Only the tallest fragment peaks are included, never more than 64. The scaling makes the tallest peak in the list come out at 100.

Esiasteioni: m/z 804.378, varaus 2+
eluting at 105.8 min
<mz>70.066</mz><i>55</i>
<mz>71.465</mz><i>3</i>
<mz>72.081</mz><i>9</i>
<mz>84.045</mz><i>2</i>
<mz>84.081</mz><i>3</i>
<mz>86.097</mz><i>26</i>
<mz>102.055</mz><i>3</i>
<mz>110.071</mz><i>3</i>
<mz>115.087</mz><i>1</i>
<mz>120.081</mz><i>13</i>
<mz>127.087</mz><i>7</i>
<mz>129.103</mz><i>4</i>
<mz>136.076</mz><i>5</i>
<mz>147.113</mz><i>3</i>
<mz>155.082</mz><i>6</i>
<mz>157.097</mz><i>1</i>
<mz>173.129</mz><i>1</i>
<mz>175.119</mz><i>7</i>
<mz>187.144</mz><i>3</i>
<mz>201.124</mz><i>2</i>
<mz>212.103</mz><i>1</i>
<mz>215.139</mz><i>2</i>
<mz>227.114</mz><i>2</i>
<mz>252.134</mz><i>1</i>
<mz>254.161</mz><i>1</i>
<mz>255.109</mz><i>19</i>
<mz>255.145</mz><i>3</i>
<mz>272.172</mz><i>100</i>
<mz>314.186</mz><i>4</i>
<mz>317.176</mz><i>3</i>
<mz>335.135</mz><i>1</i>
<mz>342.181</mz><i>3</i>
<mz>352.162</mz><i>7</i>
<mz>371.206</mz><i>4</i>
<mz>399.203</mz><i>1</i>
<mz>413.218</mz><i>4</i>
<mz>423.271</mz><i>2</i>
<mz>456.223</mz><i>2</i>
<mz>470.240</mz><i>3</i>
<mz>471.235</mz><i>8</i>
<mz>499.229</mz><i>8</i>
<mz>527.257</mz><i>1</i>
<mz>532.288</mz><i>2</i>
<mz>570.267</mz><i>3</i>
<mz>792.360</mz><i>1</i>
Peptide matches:
- [Carbamyl]-GGPPFAFVEFEDPR: very likely, 85%
Molecular formula: C75H102N18O22
Theoretical neutral mass: 1606.7416 Da
Intensity explained: 76%
Source protein: Serine/arginine-rich splicing factor 1 (SRSF1, Q07955)
Protein's organism: Homo sapiens
Observed mass: 1606.741 Da
Order not fixed by the main ion series: G1-P3, F7-D12
Fragment annotation:
- y2, 272.172
- imm(P), 70.066
- b3, 255.109
- imm(F), 120.081
- imm(V), 72.081
- b5, 499.229
- a5, 471.235
- y1, 175.119
- b4, 352.162
- internal-GP-CO, 127.087
- internal-GP, 155.082
- internal-PPFA, 413.218
- b6, 570.267
- internal-PPF, 342.181
- y2-NH3, 255.145
- imm(E), 102.055
- a3, 227.114
- imm(E-H2O), 84.045
- internal-GPPF, 399.203
- y2-H2O, 254.161
- internal-GPP, 252.134

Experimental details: Source organism: Homo sapiens. Conditions of this sample: strain: SH-SY5Y; material: cell lysate tryptic digest (pooled, untreated cells); treatment: tyrosinase conversion; dose: tyrosinase:peptide 1:1. Proteolysis was carried out with trypsin. MS instrument: Q Exactive.